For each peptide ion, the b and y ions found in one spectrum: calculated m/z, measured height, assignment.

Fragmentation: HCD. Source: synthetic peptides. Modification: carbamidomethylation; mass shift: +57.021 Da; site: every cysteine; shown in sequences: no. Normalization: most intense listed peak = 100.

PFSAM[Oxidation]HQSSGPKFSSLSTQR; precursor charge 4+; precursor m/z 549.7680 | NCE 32
175.119	20	y1
245.128	24	b2
332.160	6	b3
344.150	7	b6^2
404.225	25	y3
408.179	20	b7^2
473.556	10	b13^3
491.257	84	y4
523.722	11	b10^2
527.288	10	y9^2
549.613	75	y15^3
575.814	7	y10^2
598.625	14	y16^3
604.325	72	y11^2
604.341	72	y5
622.304	17	y17^3
647.841	17	y12^2
651.315	75	y18^3
691.357	100	y13^2
691.373	100	y6
700.337	60	y19^3
753.346	27	b14^2
755.386	29	y14^2
778.405	78	y7
823.916	28	y15^2
925.474	36	y8

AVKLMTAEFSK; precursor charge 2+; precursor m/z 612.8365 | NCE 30
147.113	16	y1
171.113	9	b2
234.145	12	y2
299.208	9	b3
381.213	11	y3
412.292	27	b4
510.256	5	y4
527.784	100	y9^2
543.332	5	b5
577.318	8	y10^2
581.293	7	y5
682.341	24	y6
813.381	65	y7
844.460	5	b8
926.465	74	y8
1054.560	20	y9
1078.560	3	b10

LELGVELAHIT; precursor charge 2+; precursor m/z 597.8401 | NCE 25
120.066	1	y1
233.150	3	y2
243.134	100	b2
356.218	17	b3
370.208	10	y3
391.724	2	y7^2
413.239	7	b4
420.235	1	y8^2
441.246	11	y4
476.777	39	y9^2
481.769	6	b9^2
512.308	12	b5
538.311	6	b10^2
541.298	3	y10^2
554.330	11	y5
641.350	4	b6
683.372	33	y6
754.435	2	b7
782.441	9	y7
825.472	2	b8
839.462	42	y8
952.546	56	y9
962.531	5	b9
1075.615	1	b10
1081.589	5	y10

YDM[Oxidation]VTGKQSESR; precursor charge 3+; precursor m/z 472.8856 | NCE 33
175.119	27	y1
262.151	67	y2
279.098	33	b2
367.693	15	y6^2
391.194	20	y3
396.204	25	y7^2
426.133	34	b3
446.728	79	y8^2
478.226	86	y4
496.262	41	y9^2
569.780	45	y10^2
606.284	100	y5
627.293	95	y11^2
734.379	16	y6
791.401	54	y7
892.448	71	y8
991.517	16	y9

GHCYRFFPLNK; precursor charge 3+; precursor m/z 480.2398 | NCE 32
147.113	35	y1
178.063	41	b3^2
195.088	97	b2
236.150	1	y4^2
261.156	32	y2
337.645	12	b5^2
355.118	11	b3
374.240	3	y3
411.179	20	b6^2
471.293	19	y4
484.713	100	b7^2
518.182	1	b4
533.240	55	b8^2
542.801	8	y8^2
589.782	11	b9^2
622.816	42	y9^2
646.803	2	b10^2
674.283	5	b5
691.345	1	y10^2
765.429	1	y6
821.351	7	b6
968.420	31	b7
1178.556	3	b9

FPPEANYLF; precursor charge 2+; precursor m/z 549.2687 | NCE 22
166.086	100	y1
279.170	13	y2
656.304	18	b6
819.367	81	b7
932.451	54	b8

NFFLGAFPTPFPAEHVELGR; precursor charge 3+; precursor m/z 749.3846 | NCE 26
175.119	2	y1
232.140	2	y2
262.119	32	b2
345.224	3	y3
409.187	70	b3
504.267	16	y9^2
522.271	9	b4
577.801	2	y10^2
579.293	4	b5
626.328	45	y11^2
650.330	9	b6
676.852	8	y12^2
710.394	3	y6
725.378	100	y13^2
797.398	8	b7
798.912	56	y14^2
834.431	11	y15^2
839.437	2	y7
862.941	71	y16^2
910.474	5	y8
919.483	35	y17^2
993.018	18	y18^2
1007.527	23	y9
1154.595	2	y10
1251.648	20	y11
1352.696	3	y12
1449.749	6	y13

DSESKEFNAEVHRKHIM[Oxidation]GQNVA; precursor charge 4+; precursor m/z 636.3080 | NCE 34
189.123	9	y2
203.066	23	b2
332.109	7	b3
419.141	6	b4
469.199	2	b8^2
504.717	1	b9^2
547.236	3	b5
636.650	4	b16^3
665.999	2	y17^3
676.278	8	b6
685.662	4	b17^3
704.669	4	b18^3
747.355	40	b19^3
748.366	10	y7
765.353	8	b13^2
785.370	100	b20^3
809.733	3	y21^3
818.392	7	b21^3
823.347	3	b7
829.400	6	b14^2
954.472	7	b16^2
1137.469	2	b10

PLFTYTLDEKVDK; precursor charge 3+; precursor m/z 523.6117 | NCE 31
147.113	67	y1
211.144	100	b2
262.140	27	y2
309.676	23	y5^2
358.213	49	b3
361.208	26	y3
367.190	9	y6^2
423.732	21	y7^2
459.260	38	b4
474.256	23	y8^2
489.303	19	y4
555.787	38	y9^2
606.311	45	y10^2
618.346	42	y5
622.324	24	b5
679.846	86	y11^2
723.371	15	b6
733.373	97	y6
736.388	34	y12^2
846.457	66	y7
947.504	43	y8
1110.568	31	y9
1211.615	16	y10

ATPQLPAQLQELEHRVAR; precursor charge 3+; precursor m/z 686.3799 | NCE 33
173.092	3	b2
175.119	5	y1
246.156	1	y2
319.696	1	y5^2
345.224	1	y3
398.203	1	b4
511.287	1	b5
569.310	1	y9^2
625.852	3	y10^2
638.385	3	y5
689.881	2	y11^2
725.400	3	y12^2
773.926	100	y13^2
830.468	33	y14^2
880.511	1	y7
894.497	12	y15^2
943.024	20	y16^2
993.548	1	y17^2

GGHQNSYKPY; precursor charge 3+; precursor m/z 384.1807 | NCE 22
115.050	1	b2
182.081	13	y1
190.587	1	b4^2
247.609	3	b5^2
252.109	10	b3
279.134	100	y2
285.650	5	y4^2
291.125	17	b6^2
329.166	21	y5^2
380.168	23	b4
407.229	68	y3
436.704	1	b8^2
485.230	9	b9^2
494.211	24	b5
518.746	2	y8^2
547.257	2	y9^2
570.292	52	y4
581.243	6	b6
657.324	21	y5
744.306	4	b7

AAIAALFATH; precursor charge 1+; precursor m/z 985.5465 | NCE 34
143.081	3	b2
156.077	61	y1
256.166	51	b3
257.124	44	y2
327.203	64	b4
328.162	30	y3
398.240	100	b5
475.230	35	y4
511.324	30	b6
588.314	12	y5
658.392	11	b7
659.351	7	y6
729.429	3	b8
730.388	3	y7
830.477	2	b9
843.472	1	y8